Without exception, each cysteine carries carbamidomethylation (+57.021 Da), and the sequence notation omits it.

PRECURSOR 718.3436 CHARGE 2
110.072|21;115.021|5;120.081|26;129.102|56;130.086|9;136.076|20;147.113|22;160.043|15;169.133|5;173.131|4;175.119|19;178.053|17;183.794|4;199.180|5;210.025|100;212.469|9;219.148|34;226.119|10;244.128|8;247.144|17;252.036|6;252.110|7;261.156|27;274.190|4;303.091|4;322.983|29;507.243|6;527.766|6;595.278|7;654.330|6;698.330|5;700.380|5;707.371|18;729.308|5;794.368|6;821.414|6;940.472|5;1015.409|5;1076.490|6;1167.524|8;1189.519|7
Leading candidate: FVACHNPSYVNK, highly likely, 90%
Calculated monoisotopic mass: 1434.6714 Da
Error: +0.9 ppm
Share of listed intensity explained: 48%
Bond coverage: 5 of 11
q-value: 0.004
Order not shown by the fragments: F1-V2, A3-H5, P7-V10
Matched peaks: y1 (147.113) | y2 (261.156) | y6 (707.371) | y7 (821.414) | y10++ (595.278) | b2 (247.144) | b6 (729.308) | y1-H2O (129.102) | y1-NH3 (130.086) | y2-NH3 (244.128) | y8-H2O (940.472) | a2 (219.148) | immonium H (110.072) | immonium F (120.081) | immonium Y (136.076)

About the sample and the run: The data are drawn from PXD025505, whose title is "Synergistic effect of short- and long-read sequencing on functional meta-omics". Experimental condition: organism: human gut metagenome; material: feces; clinical group: healthy; extract: protein fraction from sequential DNA/RNA/protein extraction, in-gel tryptic digest. Protein digestion was performed with trypsin. The instrument was Q Exactive HF.